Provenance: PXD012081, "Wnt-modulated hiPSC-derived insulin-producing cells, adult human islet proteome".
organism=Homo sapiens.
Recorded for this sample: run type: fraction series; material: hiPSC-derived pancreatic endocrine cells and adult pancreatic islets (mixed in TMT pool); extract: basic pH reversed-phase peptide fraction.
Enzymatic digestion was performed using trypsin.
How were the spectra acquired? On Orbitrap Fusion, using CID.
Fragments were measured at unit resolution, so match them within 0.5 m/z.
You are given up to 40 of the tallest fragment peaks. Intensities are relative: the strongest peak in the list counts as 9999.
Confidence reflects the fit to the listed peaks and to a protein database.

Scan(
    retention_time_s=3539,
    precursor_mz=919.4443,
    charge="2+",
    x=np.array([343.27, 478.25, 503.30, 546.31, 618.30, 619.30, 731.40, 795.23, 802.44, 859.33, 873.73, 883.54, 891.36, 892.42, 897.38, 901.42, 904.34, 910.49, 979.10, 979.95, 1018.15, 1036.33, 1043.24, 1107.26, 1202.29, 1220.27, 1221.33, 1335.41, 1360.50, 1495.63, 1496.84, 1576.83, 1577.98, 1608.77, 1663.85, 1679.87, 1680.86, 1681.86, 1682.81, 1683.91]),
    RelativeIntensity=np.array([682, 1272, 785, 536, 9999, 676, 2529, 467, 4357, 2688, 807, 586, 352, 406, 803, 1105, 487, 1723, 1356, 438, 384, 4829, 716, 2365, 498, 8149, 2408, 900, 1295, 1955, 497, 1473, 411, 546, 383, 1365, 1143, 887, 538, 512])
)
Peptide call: [TMT6plex]-LC[Carbamidomethyl]DLAGPSSTESESR, probability 99%
Modifications: a TMT 6/10/11-plex tag on the N-terminus and carbamidomethylation on C2
Calculated monoisotopic mass: 1836.8726 Da
Mass error: +0.8 ppm
Matched intensity: 82%
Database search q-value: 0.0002
Measured neutral mass: 1836.874 Da
Residues the ladder does not order: P7-S8, S9-E11, S12-E13
Assigned peaks: 343.27 b1, 478.25 y4, 503.30 b2, 618.30 b3, 619.30 b3 isotope, 731.40 b4, 795.23 y7, 802.44 b5, 859.33 b6, 910.49 prec-H2O++, 979.10 y9, 979.95 y9 isotope, 1036.33 y10, 1043.24 b8, 1107.26 y11, 1220.27 y12, 1221.33 y12 isotope, 1335.41 y13, 1360.50 b11, 1495.63 y14, 1576.83 b13, 1577.98 b13 isotope, 1663.85 b14